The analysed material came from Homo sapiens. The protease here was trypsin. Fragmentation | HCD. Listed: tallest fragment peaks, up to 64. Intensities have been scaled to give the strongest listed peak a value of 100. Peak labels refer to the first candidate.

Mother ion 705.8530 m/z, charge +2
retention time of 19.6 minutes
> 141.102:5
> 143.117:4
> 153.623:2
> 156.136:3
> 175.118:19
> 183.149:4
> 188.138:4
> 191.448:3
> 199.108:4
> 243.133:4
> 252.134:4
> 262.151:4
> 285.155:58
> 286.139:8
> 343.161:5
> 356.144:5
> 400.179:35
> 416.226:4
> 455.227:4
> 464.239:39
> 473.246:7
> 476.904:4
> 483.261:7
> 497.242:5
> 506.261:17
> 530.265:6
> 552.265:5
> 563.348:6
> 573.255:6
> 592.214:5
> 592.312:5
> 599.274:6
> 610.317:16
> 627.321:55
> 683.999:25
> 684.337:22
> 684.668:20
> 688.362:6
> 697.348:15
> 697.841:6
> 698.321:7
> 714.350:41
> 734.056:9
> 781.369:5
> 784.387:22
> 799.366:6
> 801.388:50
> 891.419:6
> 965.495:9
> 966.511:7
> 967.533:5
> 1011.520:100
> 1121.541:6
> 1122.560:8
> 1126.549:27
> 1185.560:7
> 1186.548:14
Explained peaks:
ion	m/z
y1	175.118
y2	262.151
y4	416.226
y5	473.246
y6	530.265
y7	627.321
y8	714.350
y9	801.388
y11	1011.520
y11²⁺	506.261
y12	1126.549
b3	285.155
b4	400.179
b5	497.242
b6	610.317
b7	697.348
b8	784.387
y5-H2O	455.227
b6-H2O	592.312
Peptide: (+42.01)-GGKDPLSSPGGPGSR
Probability: 99%
Formula: C58H95N19O22
Monoisotopic mass: 1409.6899 Da
Precursor mass error: +1.1 ppm
Intensity explained: 62%
Protein: Echinoderm microtubule-associated protein-like 3 (EML3, Q32P44)
Residues the ladder does not order: G1-K3, P12-G13